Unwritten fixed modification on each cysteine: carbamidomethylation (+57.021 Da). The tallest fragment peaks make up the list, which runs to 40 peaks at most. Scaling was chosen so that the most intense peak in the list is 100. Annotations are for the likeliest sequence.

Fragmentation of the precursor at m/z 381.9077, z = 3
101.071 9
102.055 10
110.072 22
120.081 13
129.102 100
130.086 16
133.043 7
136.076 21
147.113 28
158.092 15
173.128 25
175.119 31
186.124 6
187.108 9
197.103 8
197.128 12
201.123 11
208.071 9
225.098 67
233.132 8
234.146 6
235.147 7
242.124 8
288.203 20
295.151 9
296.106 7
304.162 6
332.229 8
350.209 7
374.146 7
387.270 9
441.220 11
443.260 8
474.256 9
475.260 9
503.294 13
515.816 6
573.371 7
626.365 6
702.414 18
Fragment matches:
| m/z | ion |
|---|---|
| 147.113 | y1 |
| 332.229 | y3 |
| 573.371 | y5 |
| 702.414 | y6 |
| 515.816 | y9²⁺ |
| 129.102 | y1-H2O |
| 130.086 | y1-NH3 |
| 443.260 | y4-NH3 |
| 101.071 | Q immonium |
| 102.055 | E immonium |
Peptide matches:
1) IKTVELQGKK 98%
Modifications: none | Molecular formula: C51H94N14O15 | Precursor mass error: -0.9 ppm | Matched intensity: 35% | Bonds covered: 5 of 9 | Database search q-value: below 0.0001 | Source protein: Ras-related protein Rab-10 (Rab10, P61027) | Location: 48-57 | Order not fixed by the main ion series: K2-V4, L6-Q7, G8-K9

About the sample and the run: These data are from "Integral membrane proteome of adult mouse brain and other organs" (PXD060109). The origin of the sample is Mus musculus. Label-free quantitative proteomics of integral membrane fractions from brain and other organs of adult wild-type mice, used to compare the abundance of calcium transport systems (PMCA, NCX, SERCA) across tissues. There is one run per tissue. Experimental condition: genotype: wild type; material: forebrain; extract: integral membrane fraction (carbonate-extracted); time: adult. Proteolytic enzyme: trypsin.